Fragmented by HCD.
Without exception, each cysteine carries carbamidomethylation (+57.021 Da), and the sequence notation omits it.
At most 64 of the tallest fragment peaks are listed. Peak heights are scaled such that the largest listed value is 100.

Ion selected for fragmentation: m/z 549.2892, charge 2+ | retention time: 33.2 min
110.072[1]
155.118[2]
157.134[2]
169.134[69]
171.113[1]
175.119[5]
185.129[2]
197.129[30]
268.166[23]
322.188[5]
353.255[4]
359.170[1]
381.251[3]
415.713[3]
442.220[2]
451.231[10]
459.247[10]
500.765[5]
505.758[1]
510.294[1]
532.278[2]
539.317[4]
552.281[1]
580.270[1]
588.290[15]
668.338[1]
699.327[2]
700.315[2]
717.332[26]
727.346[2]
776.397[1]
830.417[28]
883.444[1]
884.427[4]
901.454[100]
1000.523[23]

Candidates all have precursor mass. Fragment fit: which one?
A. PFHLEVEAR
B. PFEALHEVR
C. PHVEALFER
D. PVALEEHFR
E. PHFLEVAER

Candidate D. In terms of matched b and y ions, the counts are 3 for A, 3 for B, 4 for C, 17 for D and 3 for E.

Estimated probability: 0.99
Identified fragments:
- 175.119: y1
- 322.188: y2
- 459.247: y3
- 588.290: y4
- 717.332: y5
- 359.170: y5^2
- 830.417: y6
- 415.713: y6^2
- 901.454: y7
- 451.231: y7^2
- 1000.523: y8
- 500.765: y8^2
- 197.129: b2
- 268.166: b3
- 381.251: b4
- 510.294: b5
- 776.397: b7
- 442.220: y3-NH3
- 699.327: y5-H2O
- 883.444: y7-H2O
- 884.427: y7-NH3
- 169.134: a2
- 353.255: a4
- 157.134: internal-AL-CO
- 171.113: internal-VA
- 185.129: internal-AL
- 110.072: imm. H